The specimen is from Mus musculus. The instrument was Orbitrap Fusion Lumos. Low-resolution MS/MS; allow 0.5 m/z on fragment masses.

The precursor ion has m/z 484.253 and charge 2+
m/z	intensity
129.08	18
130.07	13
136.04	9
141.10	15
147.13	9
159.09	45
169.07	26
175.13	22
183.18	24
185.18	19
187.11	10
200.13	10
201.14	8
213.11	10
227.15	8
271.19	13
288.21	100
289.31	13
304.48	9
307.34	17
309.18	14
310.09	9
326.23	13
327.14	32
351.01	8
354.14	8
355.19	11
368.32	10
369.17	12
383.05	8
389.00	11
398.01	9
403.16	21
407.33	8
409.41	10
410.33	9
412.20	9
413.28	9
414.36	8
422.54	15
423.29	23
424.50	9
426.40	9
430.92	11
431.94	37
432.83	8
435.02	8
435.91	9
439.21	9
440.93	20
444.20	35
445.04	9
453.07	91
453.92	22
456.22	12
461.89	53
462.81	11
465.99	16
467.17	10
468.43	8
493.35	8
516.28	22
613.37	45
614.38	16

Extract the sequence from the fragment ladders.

Precursor m/z 484.253, charge 2+, neutral mass 966.491 Da.

Series: y; read from: C-terminus; start: water plus a proton (19.018):
y1 175.13: +156.11 = R
y2 288.21: +113.08 = L/I
y3 403.16: +114.95 = D
y4 516.28: +113.12 = L/I
y5 613.37: +97.09 = P
From the last y ion to the whole peptide (MH+): 354.13 = a gap, not read here

Stepping through the b ions from the N-terminus, beginning from a proton (1.007):
b2 169.07: +168.06 = possibly A + P
b3 355.19: +186.12 = W

Reading, N- to C-terminus: <gap 168.06>WPLDLR (unresolved stretches are given as masses). L stands for leucine or isoleucine, which have the same mass.

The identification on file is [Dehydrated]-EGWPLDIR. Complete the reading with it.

- [Dehydrated]-EG: calculated 168.053, observed 168.06
The peptide's calculated mass is 966.492 Da.

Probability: 0.99
Marked peaks: 288.21 y2 | 159.09 imm. W | 613.37 y5 | 327.14 a3 | 169.07 b2 | 516.28 y4 | 175.13 y1 | 403.16 y3 | 614.38 y5 13C | 141.10 a2 | 271.19 y2-NH3 | 355.19 b3